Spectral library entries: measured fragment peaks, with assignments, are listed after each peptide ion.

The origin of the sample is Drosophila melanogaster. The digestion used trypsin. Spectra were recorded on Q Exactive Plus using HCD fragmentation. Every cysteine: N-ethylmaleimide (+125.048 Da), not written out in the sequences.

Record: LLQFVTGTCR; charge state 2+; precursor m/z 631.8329
97.169 21
100.936 5
101.071 71 Q immonium
101.075 4
102.055 11
110.072 11
112.087 5 R-NH3 immonium
115.087 5
120.081 61 F immonium
120.085 4
128.107 9
129.066 7
129.102 33
130.087 9
131.118 5
136.076 61
147.113 13
158.092 4 y1-NH3
159.092 5
159.113 6
162.091 9
175.119 27 y1
183.113 7 internal VT-H2O
183.149 5
185.165 8
187.144 5
197.129 5
198.087 4
199.181 83 a2
201.124 33 internal VT
207.113 5
211.144 5
213.160 8
216.098 4
219.149 19 internal FV-CO
223.999 8
226.119 6
227.176 46 b2
229.118 29
231.113 8
233.093 13
233.166 4
241.191 5
242.150 26 internal LQ
244.202 5
247.145 9 internal FV
248.139 9 internal QF-CO
251.102 9
254.150 6
258.124 5
276.134 16 internal QF
279.098 10
296.160 15
297.159 7
310.212 5
314.171 11
331.166 6
355.234 34 b3
358.176 5
375.203 11 internal QFV
376.187 15
389.218 5 internal LQF
417.214 5
441.213 6
443.781 10
459.223 5
476.817 4
502.302 7 b4
509.308 5
509.743 73 y8-H2O++
516.815 6
517.315 24
561.245 40 y4
581.347 5
620.316 28
659.428 5
662.293 90 y5
685.838 4
711.388 7
730.469 4
733.396 13
761.361 63 y6
786.484 21
787.486 33
807.398 4
810.453 5
811.457 10
825.904 5
826.404 6
846.480 7
853.562 42
885.551 7
886.558 16
908.429 100 y7
947.535 13
1018.483 5 y8-H2O
1019.463 19 y8-NH3
1033.630 13
1036.487 55 y8
1149.576 7 y9
Confidence: almost certain

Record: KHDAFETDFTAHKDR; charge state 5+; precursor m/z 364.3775
129.102 40
130.086 8
136.076 5
139.087 5
145.097 12
147.113 21
159.113 27
167.082 6
175.119 45 y1
176.107 10
185.092 11
186.124 4
187.108 7
191.118 5
192.077 5
195.077 7
199.144 5
199.181 55
209.103 12 internal AH
213.087 4
217.082 7 internal TD
221.129 7 internal FT-CO
227.175 17
231.113 7 internal FT-H2O
231.124 10
235.108 11 internal DF-CO
239.648 6
242.121 11
249.123 6 internal FT
249.135 11 b2-NH3
250.118 4
251.047 4
252.050 7
253.093 8 internal HD
261.798 5
263.103 5 internal DF
266.161 12 b2
272.172 8
277.119 5 internal FE
277.639 12
278.154 100 y4++
286.153 49
290.146 16 y2
291.193 4
292.140 4 internal TAH-H2O
292.156 4 y7+++
296.154 5
300.151 14 b5++
306.654 6
310.151 7 internal TAH
310.181 4
313.672 59 y5++
332.711 18
341.669 6
342.203 5
350.675 16
352.125 16
352.494 5
353.768 4
355.191 13 y6-H2O++
355.236 4
355.726 24
369.189 8
381.189 13 b3
388.184 4
388.292 12
392.193 8
397.186 11
406.191 26 b7-H2O++
415.196 17 b7++
418.241 50 y3
428.725 18 y7-H2O++
435.199 11 b4-NH3
437.730 84 y7++
438.710 7
442.902 10
448.907 5
452.225 14 b4
463.704 15 b8-H2O++
472.709 19 b8++
475.757 8
484.325 4
486.239 19 y8-H2O++
495.243 29 y8++
503.319 80
536.763 5 y9-H2O++
543.350 35
544.288 12
555.301 40 y4
563.257 9
581.375 8
582.269 5 b5-NH3
583.272 7
599.294 12 b5
616.403 46
626.337 27 y5
682.332 7
700.341 6 a6
727.384 10 y6
728.335 9 b6
Confidence: almost certain

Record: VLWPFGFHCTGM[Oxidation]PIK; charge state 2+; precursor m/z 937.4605
129.102 45 y1-H2O
130.065 6
130.087 12 y1-NH3
132.081 4
136.076 15
143.118 5
147.113 20 y1
159.092 100 W immonium
173.129 8
175.119 18
183.113 6
183.150 20
185.165 14 a2
199.181 6
200.139 15
201.124 6
211.144 9
213.160 21 b2
215.139 11
217.133 5
223.778 9
223.789 5
225.123 6
226.119 8
228.134 8
229.119 5
242.150 9
244.093 5
245.128 7
258.145 5
260.197 8 y2
261.126 5
261.157 7
266.150 8
274.187 5
284.161 10
302.150 5 internal PFG
325.188 7
355.197 5
357.250 13 y3
374.240 7
394.209 7
399.239 7 b3
412.219 13
414.272 6
421.224 5
471.293 8
497.312 4 y5-CH4SO
616.283 5 y10++
662.357 5 y6
689.817 5 y11++
706.345 38 y12-CH4SO++
729.344 5 y12-H2O++
738.344 100 y12++
759.413 5
799.386 27 y13-CH4SO++
802.410 8
802.739 6
822.877 11 y13-NH3++
831.384 31 y13++
841.940 10
890.410 9 y7
896.479 20
905.465 5 precursor-CH4SO++
905.964 11
918.993 4
927.506 20
932.146 8
963.463 5
970.000 8
1003.997 6
1008.004 7
1027.472 8 y8
1035.023 6
1057.540 7
1098.548 9
1112.636 6
1119.440 8
1121.566 5
1129.585 7
1133.619 5
1147.607 5
1148.611 9
1167.560 5 y10-CH4SO
1168.562 6 y10-CH4SO 13C
1174.545 6 y9
1186.097 9
1219.647 8
1220.110 5
1231.562 10 y10
1250.623 9
1255.601 8
1306.653 6
1315.635 5
1347.723 13
1411.683 34 y12-CH4SO
1475.682 36 y12
1517.661 5 b12
1588.852 10
1661.763 5 y13
Confidence: almost certain